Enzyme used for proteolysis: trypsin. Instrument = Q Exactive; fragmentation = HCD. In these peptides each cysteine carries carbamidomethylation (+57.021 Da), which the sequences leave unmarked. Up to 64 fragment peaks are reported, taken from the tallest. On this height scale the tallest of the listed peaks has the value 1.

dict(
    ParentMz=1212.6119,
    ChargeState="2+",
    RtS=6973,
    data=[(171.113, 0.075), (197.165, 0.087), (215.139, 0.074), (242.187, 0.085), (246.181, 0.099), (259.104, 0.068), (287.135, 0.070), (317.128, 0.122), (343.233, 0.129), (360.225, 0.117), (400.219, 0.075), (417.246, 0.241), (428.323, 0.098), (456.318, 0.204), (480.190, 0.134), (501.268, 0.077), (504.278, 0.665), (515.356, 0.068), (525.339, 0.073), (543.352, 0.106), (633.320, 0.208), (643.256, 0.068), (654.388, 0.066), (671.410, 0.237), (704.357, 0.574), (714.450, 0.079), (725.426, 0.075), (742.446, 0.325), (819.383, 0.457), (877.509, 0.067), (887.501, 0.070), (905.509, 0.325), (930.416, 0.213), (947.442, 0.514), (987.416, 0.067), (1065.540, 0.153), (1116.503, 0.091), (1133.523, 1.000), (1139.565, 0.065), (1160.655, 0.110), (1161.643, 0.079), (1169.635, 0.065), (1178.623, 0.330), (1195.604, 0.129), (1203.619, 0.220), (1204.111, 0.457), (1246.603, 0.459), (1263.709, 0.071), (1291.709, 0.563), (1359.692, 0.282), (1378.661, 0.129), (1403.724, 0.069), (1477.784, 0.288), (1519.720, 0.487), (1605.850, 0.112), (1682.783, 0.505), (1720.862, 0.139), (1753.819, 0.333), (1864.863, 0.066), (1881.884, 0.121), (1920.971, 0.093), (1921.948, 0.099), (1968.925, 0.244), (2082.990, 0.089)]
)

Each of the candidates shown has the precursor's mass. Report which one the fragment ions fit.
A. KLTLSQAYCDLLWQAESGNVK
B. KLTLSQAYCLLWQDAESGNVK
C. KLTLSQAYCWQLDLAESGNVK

Pick B, KLTLSQAYCLLWQDAESGNVK.

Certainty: 0.99
Identified fragments: 1133.52 y(10); 504.28 y(5); 704.36 y(7); 1291.71 b(11); 947.44 y(9); 1682.78 y(14); 1519.72 y(13); 1246.60 y(11); 819.38 y(8); 1204.11 prec-NH3 2+; 1753.82 y(15); 1178.62 b(10); 742.45 b(7); 905.51 b(8); 1477.78 b(12); 1359.69 y(12); 1968.93 y(17); 417.25 y(4); 671.41 b(6); 1203.62 prec-H2O 2+; 930.42 y(9)-NH3; 633.32 y(6); 456.32 b(4); 1065.54 b(9); 1720.86 b(14); 343.23 b(3); 1881.88 y(16); 360.23 y(3); 1605.85 b(13); 543.35 b(5); 246.18 y(2); 428.32 a(4); 1116.50 y(10)-NH3; 242.19 b(2); 714.45 a(7); 400.22 y(4)-NH3; 725.43 b(7)-NH3; 215.14 LT internal; 525.34 b(5)-H2O; 1263.71 a(11); 287.14 SQA internal; 887.50 b(8)-H2O; 259.10 SGN internal; 515.36 a(5); 877.51 a(8); 1864.86 y(16)-NH3; 654.39 b(6)-NH3; 1139.57 b(20) 2+